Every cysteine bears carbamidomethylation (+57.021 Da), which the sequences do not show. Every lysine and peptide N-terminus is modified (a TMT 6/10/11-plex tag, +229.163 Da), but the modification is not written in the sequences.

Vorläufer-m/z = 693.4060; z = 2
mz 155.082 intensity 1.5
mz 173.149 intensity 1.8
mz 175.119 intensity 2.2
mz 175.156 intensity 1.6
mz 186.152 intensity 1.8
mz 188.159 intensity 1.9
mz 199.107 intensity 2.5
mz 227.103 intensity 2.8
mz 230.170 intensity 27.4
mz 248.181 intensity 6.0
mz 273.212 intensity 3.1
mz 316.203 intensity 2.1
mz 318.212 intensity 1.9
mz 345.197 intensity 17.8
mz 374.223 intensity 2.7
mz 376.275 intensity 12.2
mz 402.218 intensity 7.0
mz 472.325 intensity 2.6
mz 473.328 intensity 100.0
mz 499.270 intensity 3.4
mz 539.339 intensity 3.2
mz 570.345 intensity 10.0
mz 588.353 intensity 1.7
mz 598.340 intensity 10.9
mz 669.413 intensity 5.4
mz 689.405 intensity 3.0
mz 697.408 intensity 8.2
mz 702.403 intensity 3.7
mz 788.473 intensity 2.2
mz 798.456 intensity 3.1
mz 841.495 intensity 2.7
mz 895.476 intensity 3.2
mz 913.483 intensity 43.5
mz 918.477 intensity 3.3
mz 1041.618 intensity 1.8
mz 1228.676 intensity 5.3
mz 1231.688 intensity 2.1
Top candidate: DGPVVTDPK
How sure: almost certain
Mods: only the fixed ones
Elemental formula: C56[13C]8H106N12[15N]2O19
Mass error: +0.5 ppm
Share of listed intensity explained: 84%
Organism: Homo sapiens
Observed mass: 1384.797 Da
Cleavage: one end was not made by the enzyme
Order not shown by the fragments: none
Interpreted peaks: 155.082: int GP | 230.170: tag ion | 345.197: b1 | 374.223: a2 | 376.275: y1 | 402.218: b2 | 473.328: y2 | 499.270: b3 | 570.345: y3-18 | 588.353: y3 | 598.340: b4 | 669.413: a5 | 689.405: y4 | 697.408: b5 | 788.473: y5 | 798.456: b6 | 895.476: b7-18 | 913.483: b7 | 1041.618: y8

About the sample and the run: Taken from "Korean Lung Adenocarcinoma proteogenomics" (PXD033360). The sample was obtained from Homo sapiens. Conditions of this sample: material: lung tissue; clinical group: never-smoker lung adenocarcinoma without EGFR or ALK alteration; extract: tryptic peptides, high-pH reversed-phase fraction, global proteome; fraction: 1. Digestion: trypsin. The peptide ions were fragmented by HCD; the mass spectrometer was Q Exactive.